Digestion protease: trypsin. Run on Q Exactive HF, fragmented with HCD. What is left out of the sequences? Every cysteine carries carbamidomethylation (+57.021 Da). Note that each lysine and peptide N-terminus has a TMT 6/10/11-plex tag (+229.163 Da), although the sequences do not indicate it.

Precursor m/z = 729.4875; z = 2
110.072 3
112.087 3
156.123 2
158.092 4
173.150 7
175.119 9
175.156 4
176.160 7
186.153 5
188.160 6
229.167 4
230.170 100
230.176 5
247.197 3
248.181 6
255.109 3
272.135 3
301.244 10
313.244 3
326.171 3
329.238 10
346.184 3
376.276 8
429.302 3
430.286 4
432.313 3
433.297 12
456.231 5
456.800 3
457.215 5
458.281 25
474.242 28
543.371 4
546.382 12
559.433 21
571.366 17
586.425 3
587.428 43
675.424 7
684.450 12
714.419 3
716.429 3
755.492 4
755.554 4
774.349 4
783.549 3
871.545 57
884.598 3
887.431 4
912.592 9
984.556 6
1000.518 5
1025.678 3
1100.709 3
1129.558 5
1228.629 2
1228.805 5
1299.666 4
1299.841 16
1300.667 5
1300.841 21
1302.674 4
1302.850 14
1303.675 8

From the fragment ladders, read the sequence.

For precursor m/z 729.4875 and charge 2+: neutral mass 1456.960 Da.

Reading the y ions from the C-terminus, with water plus a proton (19.018) as the start:
y1 376.276: +357.258 = K(+229.16)
y2 433.297: +57.021 = G
y3 546.382: +113.085 = L/I
y4 675.424: +129.042 = E
y6 871.545: +196.121 = a gap, perhaps P + V
Taking the last y ion from MH+ leaves 586.42 = K(+229.16) with the terminal +229.16

b fragments, read from the N-terminus, starting with one proton (1.007):
b1 587.428: +586.421 = K(+229.16) with the terminal +229.16
b3 783.549: +196.121 = a gap, perhaps P + V
b4 912.592: +129.043 = E
b5 1025.678: +113.086 = L/I
From the final b ion to the whole peptide (MH+ minus water): 414.28 = a gap, perhaps G + K(+229.16)

What the steps support is K[196.121]ELGK; they leave the rest open. Any L could be I.

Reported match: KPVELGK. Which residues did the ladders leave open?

- PV: calculated 196.121, observed 196.121
Its calculated mass is 1456.959 Da, and the precursor gives 1456.960.

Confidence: 0.99
Matched peaks:
230.170: cleaved tag
326.171: int PVE
376.276: y1
433.297: y2
456.800: b4(2+)
546.382: y3
559.433: a1
587.428: b1
675.424: y4
755.554: a3
783.549: b3
871.545: y6
884.598: a4
912.592: b4
1025.678: b5
Likely co-fragmented peptide: VEIIANDQGNR (2+, m/z 729.40): y1 175.119, y3 346.184, b2 458.281, y4 474.242, b3 571.366, b4 684.450, b5 755.492, y7 774.349, y8 887.431, b7 984.556, y9 1000.518, y10 1129.558